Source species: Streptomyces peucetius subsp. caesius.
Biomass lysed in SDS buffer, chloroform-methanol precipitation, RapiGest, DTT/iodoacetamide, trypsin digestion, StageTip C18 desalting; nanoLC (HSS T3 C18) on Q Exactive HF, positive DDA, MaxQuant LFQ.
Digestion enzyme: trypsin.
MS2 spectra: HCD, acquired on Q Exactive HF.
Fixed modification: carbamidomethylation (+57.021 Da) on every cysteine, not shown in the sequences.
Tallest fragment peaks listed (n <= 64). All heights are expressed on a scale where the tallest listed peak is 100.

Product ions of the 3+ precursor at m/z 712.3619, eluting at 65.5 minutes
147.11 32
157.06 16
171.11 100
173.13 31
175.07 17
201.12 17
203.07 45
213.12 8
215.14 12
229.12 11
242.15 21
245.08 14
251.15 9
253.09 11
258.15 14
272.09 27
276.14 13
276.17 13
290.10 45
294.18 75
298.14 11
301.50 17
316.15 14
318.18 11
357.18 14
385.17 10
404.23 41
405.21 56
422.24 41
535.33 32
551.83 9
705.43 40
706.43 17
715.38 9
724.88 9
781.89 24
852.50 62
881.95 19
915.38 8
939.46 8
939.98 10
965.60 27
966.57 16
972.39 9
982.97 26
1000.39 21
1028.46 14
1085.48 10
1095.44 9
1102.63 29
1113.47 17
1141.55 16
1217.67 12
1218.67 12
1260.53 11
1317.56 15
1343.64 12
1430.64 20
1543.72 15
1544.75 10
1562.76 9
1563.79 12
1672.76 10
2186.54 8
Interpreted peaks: 171.11 is b2, 294.18 is y2, 852.50 is y7, 405.21 is y3-NH3, 290.10 is int. SDS, 203.07 is int. SD, 422.24 is y3, 404.23 is y3-H2O, 705.43 is y6, 535.33 is y4, 147.11 is y1, 173.13 is int. IS-CO, 1102.63 is y9, 965.60 is y8, 272.09 is int. SDS-H2O, 982.97 is y17++, 781.89 is y13++, 242.15 is int. IQ, 1430.64 is b13, 881.95 is y15++, 201.12 is int. IS, 175.07 is int. SD-CO, 258.15 is b3, 245.08 is int. DE, 316.15 is int. ISD, 276.14 is int. QF, 276.17 is y2-H2O, 1218.67 is y10 iso1, 1217.67 is y10, 318.18 is int. LFG, 298.14 is int. ISD-H2O, 253.09 is int. DH, 229.12 is int. LD, 1544.75 is y13-H2O, 551.83 is y9++, 1562.76 is y13, 715.38 is y12-H2O++, 251.15 is int. HL, 939.46 is y16++
Ranked matches:
  GISDSLDETDHLFGLIQFK (prob. 99%)
Monoisotopic mass: 2134.0582 Da
Precursor error: +2.6 ppm
Matched intensity: 76%
Bonds covered: 13 of 18
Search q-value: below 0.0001
Protein: Aminoacyltransferase (OGH68_18515, A0ABY6I980)
Position in protein: 321-339
Species: Streptomyces peucetius
Order not shown by the fragments: G1-I2, S5-L6, D7-T9, G14-L15